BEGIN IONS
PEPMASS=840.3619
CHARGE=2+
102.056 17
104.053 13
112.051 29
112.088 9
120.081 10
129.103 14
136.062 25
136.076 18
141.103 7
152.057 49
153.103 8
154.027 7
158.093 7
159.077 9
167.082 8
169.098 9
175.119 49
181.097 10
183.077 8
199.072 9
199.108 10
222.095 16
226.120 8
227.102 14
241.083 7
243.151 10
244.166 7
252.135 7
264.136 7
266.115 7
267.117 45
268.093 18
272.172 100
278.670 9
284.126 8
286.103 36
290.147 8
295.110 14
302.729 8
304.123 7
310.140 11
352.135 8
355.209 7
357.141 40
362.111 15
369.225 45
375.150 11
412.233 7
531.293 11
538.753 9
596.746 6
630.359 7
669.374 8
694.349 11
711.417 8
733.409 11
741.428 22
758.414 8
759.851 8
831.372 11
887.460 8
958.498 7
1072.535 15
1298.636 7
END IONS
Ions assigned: 175.119 = y1, 290.147 = y2, 531.293 = y4, 630.359 = y5, 758.414 = y6, 887.460 = y7, 958.498 = y8, 1072.535 = y9, 1298.636 = y11, 158.093 = y1-17, 183.077 = b2-18, 284.126 = b3-98, 102.056 = a1, 831.372 = p-18^2, 112.088 = imm R-17
Best hit: EAT[+79.9663]PENAEQVQIDR
ID confidence: 90%
Formula: C65H107N20O30P
Matched intensity: 19%

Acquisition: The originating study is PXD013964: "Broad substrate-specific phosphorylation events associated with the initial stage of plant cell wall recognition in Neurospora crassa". Sample: Neurospora crassa. The sample was digested using trypsin. Run on Q Exactive.